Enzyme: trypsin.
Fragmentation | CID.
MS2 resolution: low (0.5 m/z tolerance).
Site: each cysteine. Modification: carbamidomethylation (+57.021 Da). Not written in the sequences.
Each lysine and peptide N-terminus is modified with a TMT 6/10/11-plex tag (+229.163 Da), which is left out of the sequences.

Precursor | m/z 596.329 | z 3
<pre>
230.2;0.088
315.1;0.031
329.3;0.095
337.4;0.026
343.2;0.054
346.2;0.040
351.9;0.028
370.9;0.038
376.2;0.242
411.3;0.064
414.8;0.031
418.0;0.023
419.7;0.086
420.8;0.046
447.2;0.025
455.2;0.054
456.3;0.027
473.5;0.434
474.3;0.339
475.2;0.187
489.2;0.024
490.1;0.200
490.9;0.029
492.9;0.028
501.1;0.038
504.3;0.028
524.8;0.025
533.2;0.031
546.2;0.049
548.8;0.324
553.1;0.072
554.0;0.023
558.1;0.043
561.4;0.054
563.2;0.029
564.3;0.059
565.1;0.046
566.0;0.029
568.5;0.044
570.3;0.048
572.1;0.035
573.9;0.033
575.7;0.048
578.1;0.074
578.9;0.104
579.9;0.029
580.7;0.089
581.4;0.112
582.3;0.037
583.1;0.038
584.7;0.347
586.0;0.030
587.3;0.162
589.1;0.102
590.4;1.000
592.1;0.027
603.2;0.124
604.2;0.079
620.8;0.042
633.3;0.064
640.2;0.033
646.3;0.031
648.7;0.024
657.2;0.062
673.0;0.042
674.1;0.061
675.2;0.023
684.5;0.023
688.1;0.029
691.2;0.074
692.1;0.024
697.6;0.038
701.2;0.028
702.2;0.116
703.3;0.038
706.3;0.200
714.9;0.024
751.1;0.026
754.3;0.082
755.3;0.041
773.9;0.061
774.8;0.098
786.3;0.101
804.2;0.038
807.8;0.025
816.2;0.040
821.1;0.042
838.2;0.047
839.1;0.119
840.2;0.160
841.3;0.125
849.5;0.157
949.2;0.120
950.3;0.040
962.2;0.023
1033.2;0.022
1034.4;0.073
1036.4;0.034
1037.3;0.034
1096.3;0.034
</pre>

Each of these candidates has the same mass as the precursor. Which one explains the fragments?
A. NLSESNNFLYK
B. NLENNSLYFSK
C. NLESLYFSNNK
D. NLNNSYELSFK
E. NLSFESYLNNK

C. b and y ion matches: 3 for A, 3 for B, 14 for C, 1 for D and 6 for E.

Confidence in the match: 0.98
Ion assignments: 376.2 y1; 490.1 y2; 691.2 y4; 419.7 y5 2+; 786.3 b5; 949.2 b6; 548.8 b7 2+; 706.3 b10 2+; 587.3 y3-NH3; 590.4 parent-H2O 3+; 692.1 y4 M+1; 950.3 b6 M+1